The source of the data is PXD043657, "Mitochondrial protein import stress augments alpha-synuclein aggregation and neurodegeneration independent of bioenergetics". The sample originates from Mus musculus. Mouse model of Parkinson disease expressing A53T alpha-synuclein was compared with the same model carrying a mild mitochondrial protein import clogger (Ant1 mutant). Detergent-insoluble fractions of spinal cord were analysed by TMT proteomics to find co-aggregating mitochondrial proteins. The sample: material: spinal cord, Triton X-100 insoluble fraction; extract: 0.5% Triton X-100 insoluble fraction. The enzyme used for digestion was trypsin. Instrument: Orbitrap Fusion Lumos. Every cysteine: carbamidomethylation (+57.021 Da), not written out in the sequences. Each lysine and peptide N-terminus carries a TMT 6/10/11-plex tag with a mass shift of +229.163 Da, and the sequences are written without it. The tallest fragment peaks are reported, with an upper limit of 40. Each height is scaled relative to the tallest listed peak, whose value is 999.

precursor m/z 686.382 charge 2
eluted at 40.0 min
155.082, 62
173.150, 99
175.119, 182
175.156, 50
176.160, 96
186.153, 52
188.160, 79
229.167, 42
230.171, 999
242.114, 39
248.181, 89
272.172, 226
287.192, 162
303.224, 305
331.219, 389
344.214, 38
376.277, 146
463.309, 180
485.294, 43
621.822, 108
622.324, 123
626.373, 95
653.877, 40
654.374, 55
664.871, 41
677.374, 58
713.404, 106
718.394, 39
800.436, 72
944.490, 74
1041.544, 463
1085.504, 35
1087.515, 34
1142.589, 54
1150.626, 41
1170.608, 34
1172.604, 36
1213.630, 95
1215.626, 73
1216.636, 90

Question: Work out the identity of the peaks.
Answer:
* 230.171 = tag ion
* 242.114 = int(PGS)
* 303.224 = a1
* 331.219 = b1
* 376.277 = y1
* 463.309 = y2
* 485.294 = b3
* 626.373 = y3
* 677.374 = precursor-H2O 2+
* 713.404 = y4
* 800.436 = y5
* 944.490 = y7
* 1041.544 = y8

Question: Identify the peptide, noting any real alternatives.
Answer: TPGSSSYSK, 0.99

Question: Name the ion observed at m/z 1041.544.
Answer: Identity of m/z 1041.544: y8 - the last 8 residues (PGSSSYSK), charge 1+.

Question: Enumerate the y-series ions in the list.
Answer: y1, y2, y3, y4, y5, y7 and y8.

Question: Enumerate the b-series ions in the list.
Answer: b1 and b3.

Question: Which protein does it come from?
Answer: NHS-like protein 1 (Nhsl1, Q8CAF4), residues 439 to 447.